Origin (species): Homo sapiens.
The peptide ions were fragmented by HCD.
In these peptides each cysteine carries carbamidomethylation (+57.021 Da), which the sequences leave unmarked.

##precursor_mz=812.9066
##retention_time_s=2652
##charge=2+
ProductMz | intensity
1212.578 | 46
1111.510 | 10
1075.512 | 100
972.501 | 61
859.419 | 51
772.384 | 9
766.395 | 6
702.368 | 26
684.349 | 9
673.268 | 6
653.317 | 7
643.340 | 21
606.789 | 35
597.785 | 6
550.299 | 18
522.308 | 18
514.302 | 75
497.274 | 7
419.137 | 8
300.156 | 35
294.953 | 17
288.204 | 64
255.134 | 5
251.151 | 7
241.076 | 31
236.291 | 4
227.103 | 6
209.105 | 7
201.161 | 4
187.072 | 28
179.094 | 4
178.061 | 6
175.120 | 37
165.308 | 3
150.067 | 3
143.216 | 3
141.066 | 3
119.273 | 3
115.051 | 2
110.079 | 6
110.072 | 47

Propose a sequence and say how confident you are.
ELLHCLSEEPEIR
Certainty: 99%

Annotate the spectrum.
514.30 (y4), 288.20 (y2), 972.50 (y8), 859.42 (y7), 110.07 (H immonium), 175.12 (y1), 643.34 (y5), 1111.51 (b9), 772.38 (y6), 653.32 (b5), 497.27 (y4-NH3), 251.15 (internal LH), 766.40 (b6), 227.10 (internal EP)

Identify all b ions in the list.
b5, b6 and b9.

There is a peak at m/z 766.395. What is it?
m/z 766.395 corresponds to b6, i.e. the first 6 residues (ELLHCL), charge 1+.